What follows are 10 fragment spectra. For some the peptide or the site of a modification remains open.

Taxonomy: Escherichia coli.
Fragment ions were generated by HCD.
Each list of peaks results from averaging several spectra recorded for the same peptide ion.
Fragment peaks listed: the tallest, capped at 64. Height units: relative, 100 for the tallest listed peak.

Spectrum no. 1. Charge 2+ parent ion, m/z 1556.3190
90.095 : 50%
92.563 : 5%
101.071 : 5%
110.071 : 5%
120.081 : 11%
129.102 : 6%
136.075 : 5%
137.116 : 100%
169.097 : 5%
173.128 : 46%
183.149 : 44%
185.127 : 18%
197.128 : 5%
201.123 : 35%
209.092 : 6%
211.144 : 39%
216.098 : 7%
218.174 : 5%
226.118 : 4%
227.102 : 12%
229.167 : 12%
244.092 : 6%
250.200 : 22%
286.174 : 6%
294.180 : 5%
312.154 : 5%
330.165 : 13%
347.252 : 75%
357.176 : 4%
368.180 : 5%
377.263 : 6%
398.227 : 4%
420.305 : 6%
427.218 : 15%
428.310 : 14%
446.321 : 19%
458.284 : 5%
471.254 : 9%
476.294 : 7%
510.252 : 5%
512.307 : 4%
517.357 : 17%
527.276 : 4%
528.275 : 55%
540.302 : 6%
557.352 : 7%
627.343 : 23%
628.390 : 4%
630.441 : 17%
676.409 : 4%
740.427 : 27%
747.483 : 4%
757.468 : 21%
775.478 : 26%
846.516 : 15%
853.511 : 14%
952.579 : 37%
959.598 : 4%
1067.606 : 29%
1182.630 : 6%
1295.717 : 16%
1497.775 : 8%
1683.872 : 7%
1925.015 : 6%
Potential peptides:
1. SIEPLK[Deamidated]VALQ[Deamidated]DAGLSVSDIDDVILVGGQTR[Deamidated] 30%
2. SIEPLK[Deamidated]VALQDAGLSVSDIDDVILVGGQ[Deamidated]TR[Deamidated] 30%
Same sequence; the site is what is uncertain.
Matched peaks (first sequence):
201.123 → b2
330.165 → b3
427.218 → b4
540.302 → b5
312.154 → b3-H2O
173.128 → a2
512.307 → a5
101.071 → Imm-Q

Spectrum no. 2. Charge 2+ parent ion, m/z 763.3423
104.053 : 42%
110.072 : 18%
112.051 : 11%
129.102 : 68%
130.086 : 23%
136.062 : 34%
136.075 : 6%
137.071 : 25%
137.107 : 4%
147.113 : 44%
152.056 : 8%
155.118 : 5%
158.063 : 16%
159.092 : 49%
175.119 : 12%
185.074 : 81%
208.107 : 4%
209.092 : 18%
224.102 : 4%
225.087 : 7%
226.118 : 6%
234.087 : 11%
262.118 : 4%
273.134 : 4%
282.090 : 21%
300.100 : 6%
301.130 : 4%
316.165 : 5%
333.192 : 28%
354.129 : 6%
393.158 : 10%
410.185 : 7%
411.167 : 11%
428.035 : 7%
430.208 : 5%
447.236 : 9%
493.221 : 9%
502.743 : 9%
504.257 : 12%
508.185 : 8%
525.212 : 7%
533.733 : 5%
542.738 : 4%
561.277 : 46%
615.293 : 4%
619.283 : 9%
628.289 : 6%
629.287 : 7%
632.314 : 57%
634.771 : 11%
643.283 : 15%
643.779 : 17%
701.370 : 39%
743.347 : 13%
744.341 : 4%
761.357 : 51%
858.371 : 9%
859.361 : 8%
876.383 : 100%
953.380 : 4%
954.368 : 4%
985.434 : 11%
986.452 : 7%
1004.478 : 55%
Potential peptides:
1. M[Oxidation]IM[Oxidation]NKDEAGGNWK 99%
Molecular formula: C63H100N18O22S2
Matched peaks:
147.113 → y1
333.192 → y2
447.236 → y3
504.257 → y4
561.277 → y5
632.314 → y6
761.357 → y7
876.383 → y8
1004.478 → y9
502.743 → y9++
129.102 → y1-H2O
130.086 → y1-NH3
316.165 → y2-NH3
430.208 → y3-NH3
615.293 → y6-NH3
743.347 → y7-H2O
858.371 → y8-H2O
859.361 → y8-NH3
273.134 → internal NW-CO
301.130 → internal NW
104.053 → Imm-M
159.092 → Imm-W
744.341 → y7-H2O 13C

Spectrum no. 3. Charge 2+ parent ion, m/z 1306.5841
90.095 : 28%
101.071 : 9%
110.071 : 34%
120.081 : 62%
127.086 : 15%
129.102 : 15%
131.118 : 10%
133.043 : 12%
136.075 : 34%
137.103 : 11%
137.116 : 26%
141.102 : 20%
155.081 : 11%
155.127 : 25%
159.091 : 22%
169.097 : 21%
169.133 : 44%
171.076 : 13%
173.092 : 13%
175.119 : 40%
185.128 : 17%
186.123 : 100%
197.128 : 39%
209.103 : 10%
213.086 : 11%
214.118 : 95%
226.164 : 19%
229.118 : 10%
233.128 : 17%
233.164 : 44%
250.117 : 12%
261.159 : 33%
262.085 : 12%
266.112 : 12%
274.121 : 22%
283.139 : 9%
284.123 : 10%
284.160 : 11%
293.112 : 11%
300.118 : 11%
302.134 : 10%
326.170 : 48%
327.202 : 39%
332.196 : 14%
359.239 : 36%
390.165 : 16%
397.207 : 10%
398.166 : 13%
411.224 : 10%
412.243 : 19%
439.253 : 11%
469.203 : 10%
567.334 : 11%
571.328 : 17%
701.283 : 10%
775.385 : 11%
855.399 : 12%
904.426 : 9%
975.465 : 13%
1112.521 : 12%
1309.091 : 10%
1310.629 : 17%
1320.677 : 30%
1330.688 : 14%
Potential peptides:
1. NVLC[Carbamidomethyl]TSNPYESQ[Deamidated]LHAEAYEWAK[Deamidated] 30%
2. NVLC[Carbamidomethyl]TSN[Deamidated]PYESQLHAEAYEWAK[Deamidated] 30%
Same sequence; the site is what is uncertain.
Matched peaks (first sequence):
214.118 → b2
327.202 → b3
855.399 → y14-NH3++
186.123 → a2
390.165 → internal PYE
110.071 → Imm-H
133.043 → Imm-C(cam)
136.075 → Imm-Y
159.091 → Imm-W

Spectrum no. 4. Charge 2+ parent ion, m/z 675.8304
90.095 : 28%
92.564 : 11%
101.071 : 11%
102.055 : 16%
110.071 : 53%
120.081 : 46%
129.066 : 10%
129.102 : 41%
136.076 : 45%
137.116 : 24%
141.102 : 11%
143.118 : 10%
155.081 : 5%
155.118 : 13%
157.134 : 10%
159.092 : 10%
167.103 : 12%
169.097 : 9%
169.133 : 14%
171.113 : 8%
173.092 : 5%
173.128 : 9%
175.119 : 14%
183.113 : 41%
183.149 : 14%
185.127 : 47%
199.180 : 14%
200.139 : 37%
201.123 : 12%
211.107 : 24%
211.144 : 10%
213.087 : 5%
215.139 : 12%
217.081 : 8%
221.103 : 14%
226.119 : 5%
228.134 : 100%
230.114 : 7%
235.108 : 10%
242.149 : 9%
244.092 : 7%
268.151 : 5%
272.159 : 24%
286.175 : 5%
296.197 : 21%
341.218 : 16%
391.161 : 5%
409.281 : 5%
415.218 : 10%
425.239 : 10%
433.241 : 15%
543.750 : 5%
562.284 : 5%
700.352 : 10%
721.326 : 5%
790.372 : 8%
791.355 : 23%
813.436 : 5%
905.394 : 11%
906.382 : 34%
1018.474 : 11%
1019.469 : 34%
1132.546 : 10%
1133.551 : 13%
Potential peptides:
1. INLLDDN[Deamidated]Q[Deamidated]FTR 90%
Molecular formula: C58H91N15O22 | Source protein: Outer membrane porin C (ompC, P06996) | Protein positions: 339-349
Matched peaks:
175.119 → y1
562.284 → y9++
228.134 → b2
341.218 → b3
211.107 → b2-NH3
200.139 → a2
120.081 → Imm-F

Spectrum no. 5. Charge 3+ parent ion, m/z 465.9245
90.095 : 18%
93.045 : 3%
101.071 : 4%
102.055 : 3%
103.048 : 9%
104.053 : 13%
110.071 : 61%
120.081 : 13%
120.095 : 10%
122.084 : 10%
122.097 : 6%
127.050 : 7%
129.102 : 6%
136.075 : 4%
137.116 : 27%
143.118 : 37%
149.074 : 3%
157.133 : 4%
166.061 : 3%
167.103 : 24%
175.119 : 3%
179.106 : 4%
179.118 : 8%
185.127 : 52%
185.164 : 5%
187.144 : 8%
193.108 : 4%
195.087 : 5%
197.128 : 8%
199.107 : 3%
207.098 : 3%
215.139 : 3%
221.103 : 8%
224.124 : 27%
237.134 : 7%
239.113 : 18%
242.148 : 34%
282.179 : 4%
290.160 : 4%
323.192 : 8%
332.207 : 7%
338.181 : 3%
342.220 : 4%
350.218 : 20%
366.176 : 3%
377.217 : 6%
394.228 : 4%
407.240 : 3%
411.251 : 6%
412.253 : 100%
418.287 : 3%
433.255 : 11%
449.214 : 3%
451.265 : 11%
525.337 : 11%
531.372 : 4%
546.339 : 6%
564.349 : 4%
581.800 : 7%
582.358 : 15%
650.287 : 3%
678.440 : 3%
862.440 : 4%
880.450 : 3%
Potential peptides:
1. LVHTLN[Deamidated]GSGLAVGR[Deamidated] 90%
Molecular formula: C60H102N18O20 | Source protein: Serine--tRNA ligase (serS, P0A8L1) | Protein positions: 384-397
Matched peaks:
350.218 → b3
451.265 → b4
564.349 → b5
880.450 → b9
332.207 → b3-H2O
433.255 → b4-H2O
546.339 → b5-H2O
862.440 → b9-H2O
185.164 → a2
110.071 → Imm-H

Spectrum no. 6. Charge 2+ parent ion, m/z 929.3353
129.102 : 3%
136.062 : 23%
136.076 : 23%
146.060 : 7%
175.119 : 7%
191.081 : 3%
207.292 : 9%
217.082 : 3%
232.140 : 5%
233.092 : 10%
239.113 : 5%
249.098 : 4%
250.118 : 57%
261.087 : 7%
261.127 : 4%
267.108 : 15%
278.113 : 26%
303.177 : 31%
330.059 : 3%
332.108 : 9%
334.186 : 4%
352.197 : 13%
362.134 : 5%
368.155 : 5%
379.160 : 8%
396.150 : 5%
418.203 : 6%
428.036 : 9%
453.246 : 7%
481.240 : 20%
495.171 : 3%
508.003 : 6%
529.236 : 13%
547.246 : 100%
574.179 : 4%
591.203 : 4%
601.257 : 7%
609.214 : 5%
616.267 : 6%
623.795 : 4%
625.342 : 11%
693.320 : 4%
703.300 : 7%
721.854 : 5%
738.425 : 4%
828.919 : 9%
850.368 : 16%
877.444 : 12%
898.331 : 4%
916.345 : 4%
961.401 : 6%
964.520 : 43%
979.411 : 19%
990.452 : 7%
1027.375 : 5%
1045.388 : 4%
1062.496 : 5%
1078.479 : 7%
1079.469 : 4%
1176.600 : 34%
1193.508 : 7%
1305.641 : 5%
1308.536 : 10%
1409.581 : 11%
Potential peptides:
1. NYTDDVEFS[Phospho]C[Carbamidomethyl]EDAGR 98%
Molecular formula: C72H105N20O34PS | Source protein: 2-isopropylmalate synthase (leuA, P09151) | Protein positions: 131-145
Matched peaks:
175.119 → y1
232.140 → y2
303.177 → y3
418.203 → y4
547.246 → y5
278.113 → b2
379.160 → b3
609.214 → b5
529.236 → y5-H2O
261.087 → b2-NH3
362.134 → b3-NH3
591.203 → b5-H2O
250.118 → a2
217.082 → internal TD
332.108 → internal TDD
495.171 → internal YTDD
136.076 → Imm-Y

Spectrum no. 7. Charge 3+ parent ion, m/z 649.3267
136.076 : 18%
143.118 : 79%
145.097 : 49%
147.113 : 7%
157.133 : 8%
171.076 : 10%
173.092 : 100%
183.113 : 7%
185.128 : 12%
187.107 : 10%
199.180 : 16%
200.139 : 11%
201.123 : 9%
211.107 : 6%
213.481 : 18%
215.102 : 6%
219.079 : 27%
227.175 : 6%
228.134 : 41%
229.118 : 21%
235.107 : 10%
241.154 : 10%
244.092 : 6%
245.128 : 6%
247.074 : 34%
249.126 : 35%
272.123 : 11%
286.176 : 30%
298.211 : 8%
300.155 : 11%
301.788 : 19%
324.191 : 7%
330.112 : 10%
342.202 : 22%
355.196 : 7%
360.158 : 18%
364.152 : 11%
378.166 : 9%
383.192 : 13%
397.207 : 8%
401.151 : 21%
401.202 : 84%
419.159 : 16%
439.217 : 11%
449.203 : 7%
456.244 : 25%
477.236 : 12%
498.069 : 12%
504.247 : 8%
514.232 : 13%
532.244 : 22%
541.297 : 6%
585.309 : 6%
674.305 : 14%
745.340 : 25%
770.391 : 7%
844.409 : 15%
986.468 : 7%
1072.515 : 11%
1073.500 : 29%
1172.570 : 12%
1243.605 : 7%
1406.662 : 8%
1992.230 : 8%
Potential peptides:
1. [Propionyl]-LGVDVYAVSTDTHFTHK 90%
Molecular formula: C88H132N22O28 | Source protein: Alkyl hydroperoxide reductase C (ahpC, P0AE08) | Protein positions: 64-80
Matched peaks:
147.113 → y1
770.391 → y6
986.468 → y8
1073.500 → y9
1172.570 → y10
1243.605 → y11
1406.662 → y12
298.211 → a3
136.076 → Imm-Y

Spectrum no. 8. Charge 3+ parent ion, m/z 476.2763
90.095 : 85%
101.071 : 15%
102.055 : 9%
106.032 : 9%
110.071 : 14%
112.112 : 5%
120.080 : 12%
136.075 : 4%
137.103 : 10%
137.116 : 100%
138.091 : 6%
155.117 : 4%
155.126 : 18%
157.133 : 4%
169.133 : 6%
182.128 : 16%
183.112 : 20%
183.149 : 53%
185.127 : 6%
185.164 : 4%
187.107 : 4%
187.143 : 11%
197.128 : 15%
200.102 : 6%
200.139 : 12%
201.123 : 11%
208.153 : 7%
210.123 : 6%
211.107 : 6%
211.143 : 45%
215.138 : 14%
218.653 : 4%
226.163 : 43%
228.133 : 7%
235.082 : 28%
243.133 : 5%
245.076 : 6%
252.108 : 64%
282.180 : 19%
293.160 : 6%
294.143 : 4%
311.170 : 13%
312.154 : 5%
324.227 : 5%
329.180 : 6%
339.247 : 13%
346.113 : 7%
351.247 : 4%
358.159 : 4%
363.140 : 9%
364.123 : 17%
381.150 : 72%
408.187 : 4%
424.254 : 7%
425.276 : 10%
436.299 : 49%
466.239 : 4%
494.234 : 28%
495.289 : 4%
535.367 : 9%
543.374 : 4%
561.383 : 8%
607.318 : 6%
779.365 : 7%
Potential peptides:
1. NHEIIGDIVPLAK[Label:13C(6)15N(2)] 99%
Molecular formula: C58[13C]6H107N15[15N]2O19 | Source protein: Imidazole glycerol phosphate synthase subunit HisF (hisF, P60664) | Protein positions: 25-37
Matched peaks:
155.126 → y1
226.163 → y2
339.247 → y3
436.299 → y4
218.653 → y4++
535.367 → y5
252.108 → b2
381.150 → b3
494.234 → b4
607.318 → b5
779.365 → b7
137.116 → y1-H2O
208.153 → y2-H2O
235.082 → b2-NH3
363.140 → b3-H2O
364.123 → b3-NH3
466.239 → a4
282.180 → internal PLA
102.055 → Imm-E
110.071 → Imm-H

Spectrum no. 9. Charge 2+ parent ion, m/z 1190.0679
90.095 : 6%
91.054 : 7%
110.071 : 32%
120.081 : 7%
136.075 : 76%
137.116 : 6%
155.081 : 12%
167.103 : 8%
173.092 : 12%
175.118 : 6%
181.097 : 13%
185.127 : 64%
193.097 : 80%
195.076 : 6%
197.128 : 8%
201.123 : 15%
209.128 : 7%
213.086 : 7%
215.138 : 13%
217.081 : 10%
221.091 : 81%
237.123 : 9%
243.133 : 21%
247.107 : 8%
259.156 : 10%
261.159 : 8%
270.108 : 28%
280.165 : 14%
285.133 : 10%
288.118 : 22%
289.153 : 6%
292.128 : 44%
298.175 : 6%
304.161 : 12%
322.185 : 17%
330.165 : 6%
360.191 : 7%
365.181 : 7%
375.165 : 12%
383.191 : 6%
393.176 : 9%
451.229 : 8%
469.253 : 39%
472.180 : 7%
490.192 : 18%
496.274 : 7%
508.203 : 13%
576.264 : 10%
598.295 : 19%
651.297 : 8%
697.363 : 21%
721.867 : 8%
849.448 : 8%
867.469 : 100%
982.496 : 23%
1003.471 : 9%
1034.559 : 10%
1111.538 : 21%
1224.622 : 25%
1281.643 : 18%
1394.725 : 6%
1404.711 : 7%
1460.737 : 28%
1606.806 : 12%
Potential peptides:
1. GYATDIEM[Carbamidomethyl]IGIEDGIVEFHR[Carbamidomethyl] 55%
Matched peaks:
221.091 → b2
292.128 → b3
393.176 → b4
508.203 → b5
375.165 → b4-H2O
490.192 → b5-H2O
193.097 → a2
365.181 → a4
270.108 → internal ATD-H2O
288.118 → internal ATD
330.165 → internal TDI
110.071 → Imm-H
120.081 → Imm-F
136.075 → Imm-Y

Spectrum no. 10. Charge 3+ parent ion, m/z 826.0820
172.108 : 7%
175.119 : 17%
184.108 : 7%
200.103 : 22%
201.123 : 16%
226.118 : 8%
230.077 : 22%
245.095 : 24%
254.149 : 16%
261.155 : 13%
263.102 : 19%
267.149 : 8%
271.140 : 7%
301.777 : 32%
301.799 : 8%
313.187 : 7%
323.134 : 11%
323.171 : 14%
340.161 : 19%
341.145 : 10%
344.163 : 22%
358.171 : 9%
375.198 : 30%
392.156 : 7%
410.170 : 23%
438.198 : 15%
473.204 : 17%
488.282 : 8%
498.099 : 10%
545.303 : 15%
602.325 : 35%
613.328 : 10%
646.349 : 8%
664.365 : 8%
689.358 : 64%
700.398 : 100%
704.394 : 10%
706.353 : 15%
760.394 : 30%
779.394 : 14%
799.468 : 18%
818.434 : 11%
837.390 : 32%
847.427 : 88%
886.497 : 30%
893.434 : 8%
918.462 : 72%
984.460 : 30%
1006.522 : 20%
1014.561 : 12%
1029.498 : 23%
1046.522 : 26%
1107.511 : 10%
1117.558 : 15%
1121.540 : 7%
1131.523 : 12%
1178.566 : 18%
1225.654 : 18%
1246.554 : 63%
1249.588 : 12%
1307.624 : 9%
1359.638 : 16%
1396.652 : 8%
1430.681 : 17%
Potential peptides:
1. DNPPQDLIDLN[Oxidation]PNQSVPTLVDR 90%
Molecular formula: C105H170N30O39 | Source protein: Stringent starvation protein A (sspA, P0ACA3) | Protein positions: 44-65
Matched peaks:
175.119 → y1
700.398 → y6
799.468 → y7
886.497 → y8
1014.561 → y9
1225.654 → y11
613.328 → y11++
230.077 → b2
893.434 → b8
1121.540 → b10